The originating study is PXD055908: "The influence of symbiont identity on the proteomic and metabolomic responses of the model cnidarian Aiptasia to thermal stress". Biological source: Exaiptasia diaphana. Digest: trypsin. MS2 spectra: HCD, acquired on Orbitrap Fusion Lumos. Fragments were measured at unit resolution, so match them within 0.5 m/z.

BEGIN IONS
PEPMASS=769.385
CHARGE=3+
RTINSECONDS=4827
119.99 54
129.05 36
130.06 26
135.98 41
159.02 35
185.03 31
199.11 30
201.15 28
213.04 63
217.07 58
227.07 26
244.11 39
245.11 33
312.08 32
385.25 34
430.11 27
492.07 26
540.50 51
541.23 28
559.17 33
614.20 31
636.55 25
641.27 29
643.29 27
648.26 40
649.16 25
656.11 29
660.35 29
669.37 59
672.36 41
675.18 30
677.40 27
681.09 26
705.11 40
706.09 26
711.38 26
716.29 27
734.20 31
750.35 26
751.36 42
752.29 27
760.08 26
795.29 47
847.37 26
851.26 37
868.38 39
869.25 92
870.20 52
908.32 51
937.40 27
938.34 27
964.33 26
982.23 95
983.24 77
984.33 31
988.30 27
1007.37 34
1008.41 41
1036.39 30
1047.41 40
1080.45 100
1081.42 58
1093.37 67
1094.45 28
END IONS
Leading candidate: EWHATEDIPFPDVPPEVLSK
ID confidence: 90%
Modifications: none | Bonds covered: 7 of 19 | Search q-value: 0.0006 | Residues whose order the peaks leave open: E1-H3, A4-D7, P9-F10, P11-D12, P15-K20
Matched peaks:
immonium F 119.99
y1-H2O 129.05
immonium W 159.02
b3++ 227.07
y7++ 385.25
y9++ or b8++ 492.07
y10++ 541.23
y11++ or b10++ 614.20
y6 672.36
y8 868.38
b7 869.25
b7 iso1 870.20
b8-H2O 964.33
b8 982.23
y10 or b19++ 1080.45